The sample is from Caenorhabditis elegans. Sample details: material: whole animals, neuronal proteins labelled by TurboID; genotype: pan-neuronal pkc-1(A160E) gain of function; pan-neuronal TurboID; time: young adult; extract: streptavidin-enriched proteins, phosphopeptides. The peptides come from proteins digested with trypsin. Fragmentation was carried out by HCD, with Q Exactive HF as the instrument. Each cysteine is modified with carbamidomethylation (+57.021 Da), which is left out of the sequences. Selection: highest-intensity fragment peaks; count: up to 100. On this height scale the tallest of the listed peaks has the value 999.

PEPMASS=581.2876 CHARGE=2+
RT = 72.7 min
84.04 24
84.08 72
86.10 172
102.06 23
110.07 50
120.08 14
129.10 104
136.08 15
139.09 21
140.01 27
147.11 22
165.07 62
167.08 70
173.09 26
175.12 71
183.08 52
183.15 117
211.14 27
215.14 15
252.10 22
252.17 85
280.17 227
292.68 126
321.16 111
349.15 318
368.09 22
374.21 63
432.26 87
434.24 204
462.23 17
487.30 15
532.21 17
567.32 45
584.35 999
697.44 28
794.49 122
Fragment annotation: 84.04 -> immonium E-H2O | 86.10 -> immonium L/I | 102.06 -> a1+ | 173.09 -> a2+ | 175.12 -> y1+ | 183.08 -> b2-H2O+ | 183.15 -> PI-CO internal | 211.14 -> PI internal | 292.68 -> y5++ | 368.09 -> b3+ | 374.21 -> y3+ | 432.26 -> y8-H3PO4++ | 487.30 -> y4+ | 567.32 -> y5-NH3+ | 584.35 -> y5+ | 697.44 -> y6+ | 794.49 -> y7+
Top hit: EAS(+79.97)PIPIAQR (0.99)
Mods: phosphorylation on S3; Theoretical neutral mass: 1160.5591 Da; Backbone bonds with an ion: 6 of 9; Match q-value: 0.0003; Protein match: RRM domain-containing protein (rbm-25, H2L2D0); Protein positions: 551-560; Order not shown by the fragments: E1-S3, A8-Q9